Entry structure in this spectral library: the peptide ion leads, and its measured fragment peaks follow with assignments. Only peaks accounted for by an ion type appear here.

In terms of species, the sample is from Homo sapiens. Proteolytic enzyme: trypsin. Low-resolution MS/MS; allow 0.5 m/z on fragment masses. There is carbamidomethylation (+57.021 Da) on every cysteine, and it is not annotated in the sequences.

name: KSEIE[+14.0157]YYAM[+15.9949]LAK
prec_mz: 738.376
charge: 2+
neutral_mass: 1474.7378
masses: [1348.68,1347.60,1261.70,1260.64,1132.71,1131.63,1019.46,1018.57,998.43,928.40,927.54,876.48,875.41,729.04,601.35,549.16,458.26,331.24]
heights: [37,61,23,28,16,24,34,68,16,10,13,19,41,100,15,20,18,15]
ion: ["y11 13C","y11","y10 13C","y10","y9 13C","y9","y8 13C","y8","b8","b7 13C","b7","y7 13C","y7","prec-18^2","b5","y5","b4","y3"]
Conf.: 0.90